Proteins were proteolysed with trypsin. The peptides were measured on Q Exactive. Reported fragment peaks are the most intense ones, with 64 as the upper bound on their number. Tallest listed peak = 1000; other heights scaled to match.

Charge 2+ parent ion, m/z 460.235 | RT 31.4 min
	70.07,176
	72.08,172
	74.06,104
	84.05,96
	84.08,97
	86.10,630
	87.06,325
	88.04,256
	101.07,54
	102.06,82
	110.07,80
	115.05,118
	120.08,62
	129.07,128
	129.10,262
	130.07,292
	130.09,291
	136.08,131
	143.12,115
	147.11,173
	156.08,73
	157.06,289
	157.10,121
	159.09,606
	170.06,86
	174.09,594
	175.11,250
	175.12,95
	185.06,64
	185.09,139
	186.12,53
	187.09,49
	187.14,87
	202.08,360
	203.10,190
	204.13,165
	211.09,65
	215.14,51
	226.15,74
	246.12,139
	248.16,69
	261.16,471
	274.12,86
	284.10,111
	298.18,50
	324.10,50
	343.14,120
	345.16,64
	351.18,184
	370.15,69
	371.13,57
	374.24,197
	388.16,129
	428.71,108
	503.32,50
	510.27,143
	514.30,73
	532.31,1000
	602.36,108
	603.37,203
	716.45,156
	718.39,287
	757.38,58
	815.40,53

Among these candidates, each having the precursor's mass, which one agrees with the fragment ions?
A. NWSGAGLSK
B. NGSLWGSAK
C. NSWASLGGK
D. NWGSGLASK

C: NSWASLGGK.

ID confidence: firm
Fragment ions: y1+ (147.11); y2+ (204.13); y3+ (261.16); y4+ (374.24); y6+ (532.31); y7+ (718.39); b2+ (202.08); b3+ (388.16); y1-H2O+ (129.10); y1-NH3+ (130.09); y2-H2O+ (186.12); y6-H2O+ (514.30); y7-NH3++ (351.18); b2-NH3+ (185.06); b3-H2O+ (370.15); b3-NH3+ (371.13); a1+ (87.06); a2+ (174.09); int(GG) (115.05); int(SW-CO) (246.12); int(SW) (274.12); int(SWA) (345.16); immonium K-NH3 (84.08); immonium L/I (86.10); immonium W (159.09)